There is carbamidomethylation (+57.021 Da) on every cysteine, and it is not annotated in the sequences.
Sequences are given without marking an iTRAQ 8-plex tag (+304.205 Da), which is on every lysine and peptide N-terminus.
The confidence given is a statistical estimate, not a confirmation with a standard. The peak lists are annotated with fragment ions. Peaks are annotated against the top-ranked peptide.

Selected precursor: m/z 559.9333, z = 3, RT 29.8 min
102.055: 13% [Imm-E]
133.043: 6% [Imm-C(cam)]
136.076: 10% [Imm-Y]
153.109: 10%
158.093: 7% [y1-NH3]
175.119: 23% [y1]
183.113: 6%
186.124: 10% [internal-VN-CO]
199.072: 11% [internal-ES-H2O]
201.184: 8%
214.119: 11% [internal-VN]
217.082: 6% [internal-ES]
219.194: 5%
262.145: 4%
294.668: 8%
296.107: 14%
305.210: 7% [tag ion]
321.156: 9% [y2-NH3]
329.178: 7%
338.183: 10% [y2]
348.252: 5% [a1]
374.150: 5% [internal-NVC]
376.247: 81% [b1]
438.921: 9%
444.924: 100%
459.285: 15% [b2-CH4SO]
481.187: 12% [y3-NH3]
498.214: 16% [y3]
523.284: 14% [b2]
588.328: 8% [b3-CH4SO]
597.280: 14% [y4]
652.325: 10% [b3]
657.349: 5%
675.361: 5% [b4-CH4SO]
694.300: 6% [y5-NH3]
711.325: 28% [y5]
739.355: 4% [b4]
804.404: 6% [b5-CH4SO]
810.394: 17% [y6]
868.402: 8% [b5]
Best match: AM[Oxidation]ESEVNVCYR - 99%
Elemental formula: C62[13C]7H112N19[15N]O24S2; Theoretical neutral mass: 1676.7805 Da; Precursor error: -1.4 ppm; Matched intensity: 68%; Backbone bonds with an ion: 10 of 10; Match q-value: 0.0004; Precursor neutral mass: 1676.778 Da

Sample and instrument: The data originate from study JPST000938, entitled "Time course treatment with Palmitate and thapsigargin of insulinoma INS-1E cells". In terms of species, the sample is from Rattus rattus. The sample: material: INS-1E insulinoma cells; strain: INS-1E. Cleavage enzyme: trypsin. The instrument in this experiment was LTQ Orbitrap Velos; ions were fragmented by HCD.